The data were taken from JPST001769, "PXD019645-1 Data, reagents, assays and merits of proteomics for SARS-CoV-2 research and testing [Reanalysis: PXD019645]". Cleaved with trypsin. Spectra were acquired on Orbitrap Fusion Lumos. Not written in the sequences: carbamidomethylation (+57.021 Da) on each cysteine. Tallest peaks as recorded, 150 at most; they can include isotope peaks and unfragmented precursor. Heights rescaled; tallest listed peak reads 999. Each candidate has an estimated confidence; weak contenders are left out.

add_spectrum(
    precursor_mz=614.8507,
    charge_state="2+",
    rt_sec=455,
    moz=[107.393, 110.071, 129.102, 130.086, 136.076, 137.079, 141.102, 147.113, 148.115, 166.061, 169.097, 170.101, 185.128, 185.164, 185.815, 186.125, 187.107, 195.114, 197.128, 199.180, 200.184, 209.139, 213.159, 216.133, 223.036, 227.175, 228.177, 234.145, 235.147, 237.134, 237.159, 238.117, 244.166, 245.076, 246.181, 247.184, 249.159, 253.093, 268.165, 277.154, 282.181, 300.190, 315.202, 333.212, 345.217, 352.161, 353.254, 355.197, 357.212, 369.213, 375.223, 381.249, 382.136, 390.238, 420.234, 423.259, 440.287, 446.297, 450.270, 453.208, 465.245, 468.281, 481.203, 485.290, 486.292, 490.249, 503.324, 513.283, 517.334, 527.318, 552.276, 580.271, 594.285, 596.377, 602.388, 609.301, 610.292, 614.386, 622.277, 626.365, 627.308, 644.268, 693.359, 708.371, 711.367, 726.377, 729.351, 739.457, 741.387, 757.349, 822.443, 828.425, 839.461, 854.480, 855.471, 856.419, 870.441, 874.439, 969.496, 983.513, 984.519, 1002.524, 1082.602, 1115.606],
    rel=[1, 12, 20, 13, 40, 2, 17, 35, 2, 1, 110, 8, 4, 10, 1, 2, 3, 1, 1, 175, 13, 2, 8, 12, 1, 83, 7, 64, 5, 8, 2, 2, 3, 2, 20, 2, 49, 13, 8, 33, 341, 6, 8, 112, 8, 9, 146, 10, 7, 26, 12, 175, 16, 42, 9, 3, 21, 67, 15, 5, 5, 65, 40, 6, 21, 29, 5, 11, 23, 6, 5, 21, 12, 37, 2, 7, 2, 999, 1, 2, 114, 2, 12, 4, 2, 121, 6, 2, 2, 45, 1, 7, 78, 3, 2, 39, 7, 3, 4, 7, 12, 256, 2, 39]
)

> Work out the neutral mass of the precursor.
Mass (neutral) 1227.687 Da, computed as (m/z − 1.00728) × 2.

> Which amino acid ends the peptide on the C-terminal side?
Lysine [K].

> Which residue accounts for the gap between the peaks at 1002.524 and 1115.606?
The gap amounts to 113.082; the matching residue is leucine or isoleucine (L/I) at residue mass 113.084.

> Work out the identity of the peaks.
147.11 -> y1, 246.18 -> y2, 375.22 -> y3, 490.25 -> y4, 627.31 -> y5, 726.38 -> y6, 839.46 -> y7, 420.23 -> y7^2, 1002.52 -> y8, 1115.61 -> y9, 227.18 -> b2, 390.24 -> b3, 503.32 -> b4, 602.39 -> b5, 854.48 -> b7, 983.51 -> b8, 129.10 -> y1-H2O, 130.09 -> y1-NH3, 357.21 -> y3-H2O, 609.30 -> y5-H2O, 708.37 -> y6-H2O, 984.52 -> y8-H2O, 199.18 -> a2, 352.16 -> int(VHD), 382.14 -> int(HDE), 465.25 -> int(IVHD), 481.20 -> int(VHDE), 513.28 -> int(YIVH), 110.07 -> imm(H), 136.08 -> imm(Y), 137.08 -> imm(Y) 13C, 148.12 -> y1 13C, 200.18 -> a2 13C, 228.18 -> b2 13C, 247.18 -> y2 13C

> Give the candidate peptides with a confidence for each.
1. IIYIVHDEVK [0.99]

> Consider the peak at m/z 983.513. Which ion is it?
m/z 983.513: b8, the first 8 residues (IIYIVHDE), charge 1+.

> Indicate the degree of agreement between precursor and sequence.
Against the calculated m/z of 614.8504, the error is +0.4 ppm.